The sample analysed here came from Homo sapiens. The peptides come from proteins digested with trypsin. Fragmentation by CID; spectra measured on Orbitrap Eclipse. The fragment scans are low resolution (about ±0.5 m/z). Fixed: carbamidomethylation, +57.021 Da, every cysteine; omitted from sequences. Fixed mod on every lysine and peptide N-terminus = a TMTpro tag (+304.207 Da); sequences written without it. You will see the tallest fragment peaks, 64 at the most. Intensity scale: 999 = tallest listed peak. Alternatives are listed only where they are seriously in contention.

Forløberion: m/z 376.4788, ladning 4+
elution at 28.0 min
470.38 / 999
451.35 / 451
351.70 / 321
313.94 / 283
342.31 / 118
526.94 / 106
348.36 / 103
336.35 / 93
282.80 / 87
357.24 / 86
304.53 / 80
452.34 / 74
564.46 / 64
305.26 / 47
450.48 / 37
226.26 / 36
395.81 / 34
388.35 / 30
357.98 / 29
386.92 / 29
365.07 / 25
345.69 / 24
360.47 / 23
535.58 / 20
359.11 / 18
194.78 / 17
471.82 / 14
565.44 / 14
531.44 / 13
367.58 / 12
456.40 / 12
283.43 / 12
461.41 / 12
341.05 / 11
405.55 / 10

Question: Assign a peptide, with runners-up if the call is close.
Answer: HRDPELK, probability 0.99

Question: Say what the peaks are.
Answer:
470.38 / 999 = b5^2
451.35 / 451 = y1
351.70 / 321 = b6^3
313.94 / 283 = b5^3
342.31 / 118 = unknown
526.94 / 106 = b6^2
348.36 / 103 = unknown
336.35 / 93 = unknown
282.80 / 87 = y2^2
357.24 / 86 = b3^2
304.53 / 80 = unknown
452.34 / 74 = y1 isotope
564.46 / 64 = y2
305.26 / 47 = unknown
450.48 / 37 = unknown
226.26 / 36 = y1^2
395.81 / 34 = y4^2
388.35 / 30 = unknown
357.98 / 29 = unknown
386.92 / 29 = unknown
365.07 / 25 = unknown
345.69 / 24 = unknown
360.47 / 23 = unknown
535.58 / 20 = unknown
359.11 / 18 = unknown
194.78 / 17 = unknown
471.82 / 14 = unknown
565.44 / 14 = y2 isotope
531.44 / 13 = unknown
367.58 / 12 = unknown
456.40 / 12 = unknown
283.43 / 12 = unknown
461.41 / 12 = unknown
341.05 / 11 = unknown
405.55 / 10 = unknown

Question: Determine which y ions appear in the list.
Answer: y1, y2 and y4.

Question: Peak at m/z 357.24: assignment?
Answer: m/z 357.24 corresponds to b3^2, i.e. the first 3 residues (HRD), charge 2+.

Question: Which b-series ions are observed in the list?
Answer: b3, b5 and b6.

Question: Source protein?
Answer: DnaJ homolog subfamily C member 11 (DNAJC11, Q9NVH1), residues 46 to 52.